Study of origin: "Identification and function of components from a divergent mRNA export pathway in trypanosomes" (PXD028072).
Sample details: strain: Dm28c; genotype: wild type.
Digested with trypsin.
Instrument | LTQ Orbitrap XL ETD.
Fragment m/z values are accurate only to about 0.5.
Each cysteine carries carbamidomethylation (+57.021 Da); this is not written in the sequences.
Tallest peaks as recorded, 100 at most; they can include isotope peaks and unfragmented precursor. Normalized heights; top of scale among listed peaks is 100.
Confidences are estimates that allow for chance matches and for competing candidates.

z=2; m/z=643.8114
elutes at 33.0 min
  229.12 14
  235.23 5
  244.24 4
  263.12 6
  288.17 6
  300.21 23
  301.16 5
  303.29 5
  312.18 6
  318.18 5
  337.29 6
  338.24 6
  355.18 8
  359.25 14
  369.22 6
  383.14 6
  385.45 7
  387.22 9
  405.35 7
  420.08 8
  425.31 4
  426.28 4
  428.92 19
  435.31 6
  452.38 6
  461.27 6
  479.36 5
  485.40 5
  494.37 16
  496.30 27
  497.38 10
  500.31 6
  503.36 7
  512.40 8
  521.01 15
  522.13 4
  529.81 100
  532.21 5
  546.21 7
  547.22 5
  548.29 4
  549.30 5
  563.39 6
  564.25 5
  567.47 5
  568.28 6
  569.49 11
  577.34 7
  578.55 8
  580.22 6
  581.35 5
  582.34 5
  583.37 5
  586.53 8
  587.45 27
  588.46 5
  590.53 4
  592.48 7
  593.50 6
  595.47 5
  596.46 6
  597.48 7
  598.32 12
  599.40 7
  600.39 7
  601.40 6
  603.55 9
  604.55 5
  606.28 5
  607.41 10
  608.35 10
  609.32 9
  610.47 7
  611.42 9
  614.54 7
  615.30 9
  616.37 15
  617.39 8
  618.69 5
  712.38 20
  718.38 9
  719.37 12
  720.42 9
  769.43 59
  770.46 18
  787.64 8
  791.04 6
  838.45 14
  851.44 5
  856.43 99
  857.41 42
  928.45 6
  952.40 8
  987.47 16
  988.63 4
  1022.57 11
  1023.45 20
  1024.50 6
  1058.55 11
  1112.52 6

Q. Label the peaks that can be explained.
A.
mz,ion
288.17,y_2
359.25,y_3
496.30,y_4
712.38,y_6
769.43,y_7
856.43,y_8
428.92,y_8++
987.47,y_9
494.37,y_9++
1058.55,y_10
529.81,y_10++
587.45,y_11++
229.12,b_2
300.21,b_3
928.45,b_9
1112.52,b_11
607.41,y_5-H2O
838.45,y_8-H2O
497.38,y_4 M+1
770.46,y_7 M+1
857.41,y_8 M+1
988.63,y_9 M+1

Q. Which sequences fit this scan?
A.
1. IDAMSGSEHALR (confidence 0.99)

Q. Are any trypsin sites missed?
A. None were missed.